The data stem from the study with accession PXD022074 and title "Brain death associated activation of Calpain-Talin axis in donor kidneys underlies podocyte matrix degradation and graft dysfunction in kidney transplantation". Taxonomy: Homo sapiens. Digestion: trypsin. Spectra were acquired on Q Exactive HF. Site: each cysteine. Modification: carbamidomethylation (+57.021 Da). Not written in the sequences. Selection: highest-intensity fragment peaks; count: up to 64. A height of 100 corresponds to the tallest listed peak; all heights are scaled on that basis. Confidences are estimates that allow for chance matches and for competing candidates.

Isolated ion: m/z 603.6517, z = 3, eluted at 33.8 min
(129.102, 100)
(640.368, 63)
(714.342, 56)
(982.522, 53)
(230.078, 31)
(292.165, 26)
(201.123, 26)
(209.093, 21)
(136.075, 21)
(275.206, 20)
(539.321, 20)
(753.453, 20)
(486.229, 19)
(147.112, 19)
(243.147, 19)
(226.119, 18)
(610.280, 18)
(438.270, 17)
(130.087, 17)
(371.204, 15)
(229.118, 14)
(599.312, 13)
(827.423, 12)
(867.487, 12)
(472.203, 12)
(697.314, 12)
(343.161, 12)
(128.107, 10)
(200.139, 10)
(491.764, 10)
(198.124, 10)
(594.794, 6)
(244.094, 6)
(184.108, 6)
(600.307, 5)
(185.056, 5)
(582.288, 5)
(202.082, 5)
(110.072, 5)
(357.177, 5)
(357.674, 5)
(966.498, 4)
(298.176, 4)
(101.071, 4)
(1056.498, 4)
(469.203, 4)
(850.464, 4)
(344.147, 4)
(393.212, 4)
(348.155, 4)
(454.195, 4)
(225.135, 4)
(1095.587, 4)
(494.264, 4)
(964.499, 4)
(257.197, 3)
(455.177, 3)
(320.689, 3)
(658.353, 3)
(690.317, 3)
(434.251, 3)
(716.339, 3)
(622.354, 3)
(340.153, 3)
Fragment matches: y1 +K 147.112, y2 +K 275.206, y3 +Y 438.270, y4 +T 539.321, y5 +T 640.368, y5^2 320.689, y6 +I 753.453, y7 +N 867.487, y7^2 434.251, y8 +N[+0.9840] 982.522, y8^2 491.764, y9 +I 1095.587, b2 +NK 243.147, b3 +Q 371.204, b4 +D 486.229, b5 +L 599.312, b6 +D 714.342, b6^2 357.674, b7 +I 827.423, b9 +N[+0.9840]N 1056.498, y1-18 129.102, y1-17 130.087, y2-18 257.197, y5-18 622.354, y7-17 850.464, y8-18 964.499, b2-18 225.135, b2-17 226.119, b4-17 469.203, b5-17 582.288, b6-17 697.314, internal DL-28 201.123, internal N[+0.9840]N-28 202.082, internal DL 229.118, internal N[+0.9840]N 230.078, internal QD 244.094, internal YK 292.165, internal IN[+0.9840]N 343.161, internal DLD 344.147, internal QDL 357.177, internal TYK 393.212, internal QDLD 472.203, internal TTYK 494.264, Imm-Q 101.071, Imm-Y 136.075
First choice: NKQDLDIN[+0.9840]NITTYKK (98%)
PTMs: deamidation on N8 | Chemical formula: C78H129N21O28 | Mass error: +0.9 ppm | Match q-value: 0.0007 | Protein: Calbindin (CALB1, P05937) | Taxon: Homo sapiens | Measured neutral mass: 1807.933 Da | Order taken from the database: N1-K2